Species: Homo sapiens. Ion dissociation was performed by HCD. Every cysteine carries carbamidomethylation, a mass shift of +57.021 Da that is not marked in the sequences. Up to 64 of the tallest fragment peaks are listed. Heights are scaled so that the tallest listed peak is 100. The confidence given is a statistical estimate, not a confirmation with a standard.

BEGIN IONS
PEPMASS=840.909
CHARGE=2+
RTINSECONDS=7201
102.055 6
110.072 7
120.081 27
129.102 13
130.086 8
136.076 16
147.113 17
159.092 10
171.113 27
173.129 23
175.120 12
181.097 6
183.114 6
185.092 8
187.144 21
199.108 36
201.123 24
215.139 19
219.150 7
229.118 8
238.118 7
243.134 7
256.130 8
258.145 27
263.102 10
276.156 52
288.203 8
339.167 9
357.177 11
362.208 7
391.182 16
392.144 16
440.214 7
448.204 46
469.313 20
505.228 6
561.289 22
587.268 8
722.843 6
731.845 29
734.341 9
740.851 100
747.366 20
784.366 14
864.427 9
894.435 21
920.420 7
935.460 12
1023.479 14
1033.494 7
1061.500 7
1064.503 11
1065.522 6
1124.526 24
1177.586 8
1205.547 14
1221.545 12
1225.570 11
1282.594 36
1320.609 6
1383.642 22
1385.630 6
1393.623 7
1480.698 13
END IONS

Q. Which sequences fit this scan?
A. LSPTGTTEFWLGN[Deamidated]EK (0.99)

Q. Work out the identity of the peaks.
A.
- E immonium, 102.055
- F immonium, 120.081
- y1-H2O, 129.102
- y1-NH3, 130.086
- y1, 147.113
- W immonium, 159.092
- int LG, 171.113
- a2, 173.129
- int PT-H2O, 181.097
- b2-H2O, 183.114
- int SP, 185.092
- int PT, 199.108
- b2, 201.123
- int PTG-H2O, 238.118
- int PTG, 256.130
- y2-H2O, 258.145
- y2, 276.156
- int PTGT, 357.177
- y3, 391.182
- y4, 448.204
- y5, 561.289
- int PTGTTE, 587.268
- y13-H2O^2, 731.845
- y13^2, 740.851
- y6, 747.366
- y14^2, 784.366
- y7, 894.435
- y8, 1023.479
- y9, 1124.526
- y10, 1225.570
- y11, 1282.594
- y12, 1383.642
- y13, 1480.698

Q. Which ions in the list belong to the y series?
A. y1, y2, y3, y4, y5, y6, y7, y8, y9, y10, y11, y12, y13 and y14.

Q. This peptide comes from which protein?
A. Fibrinogen gamma chain (FGG, P02679), residues 244 to 258.